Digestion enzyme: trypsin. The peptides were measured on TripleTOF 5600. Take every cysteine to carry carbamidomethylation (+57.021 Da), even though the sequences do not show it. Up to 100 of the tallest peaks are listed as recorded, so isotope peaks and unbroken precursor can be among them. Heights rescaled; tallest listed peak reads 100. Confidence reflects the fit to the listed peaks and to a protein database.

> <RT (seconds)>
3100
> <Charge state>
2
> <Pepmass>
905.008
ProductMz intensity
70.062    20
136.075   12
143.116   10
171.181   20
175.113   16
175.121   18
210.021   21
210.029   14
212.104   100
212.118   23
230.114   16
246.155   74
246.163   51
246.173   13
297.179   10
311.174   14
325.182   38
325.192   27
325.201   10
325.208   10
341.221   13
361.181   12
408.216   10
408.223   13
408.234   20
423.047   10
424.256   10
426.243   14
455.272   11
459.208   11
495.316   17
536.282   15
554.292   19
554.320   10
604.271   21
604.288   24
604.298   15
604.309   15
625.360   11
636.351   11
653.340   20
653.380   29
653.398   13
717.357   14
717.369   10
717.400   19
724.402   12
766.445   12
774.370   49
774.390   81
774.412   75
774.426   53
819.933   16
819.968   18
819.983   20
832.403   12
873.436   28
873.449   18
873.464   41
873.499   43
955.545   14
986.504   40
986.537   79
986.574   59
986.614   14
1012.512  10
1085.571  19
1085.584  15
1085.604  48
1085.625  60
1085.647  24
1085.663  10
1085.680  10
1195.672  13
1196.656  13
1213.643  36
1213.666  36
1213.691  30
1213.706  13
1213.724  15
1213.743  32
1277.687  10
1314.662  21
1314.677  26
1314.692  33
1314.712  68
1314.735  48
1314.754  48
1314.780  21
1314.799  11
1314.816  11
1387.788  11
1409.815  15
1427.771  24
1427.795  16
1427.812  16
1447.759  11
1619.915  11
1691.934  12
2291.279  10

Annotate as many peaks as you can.
y7+	774.390
y9+	986.537
y2+	246.155
y12+	1314.712
y10+	1085.604
y8+	873.464
y11+	1213.666
y5+	604.288
int PNLTQ	554.292
y1+	175.121
y15++	819.968
y13+	1427.795
y13-H2O+	1409.815
y11-NH3+	1196.656
int QVL	341.221
y11-H2O+	1195.672
y16-H2O+	1691.934
y3+	361.181
b7+	724.402
y6+	717.369
a2+	143.116

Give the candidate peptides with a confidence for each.
VAPNLTQVLVGLGWDAR
Reliability: 99%
Other possibilities: nothing close

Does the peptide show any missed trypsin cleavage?
None present.

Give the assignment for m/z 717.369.
The peak at m/z 717.369 is assigned to y6+, which represents the last 6 residues (LGWDAR), charge 1+.

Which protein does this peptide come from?
TerD family protein (ID875_00350, A0A927GLE0), residues 16 to 32; it is shared, with other genes numbering 2.

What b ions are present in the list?
b7.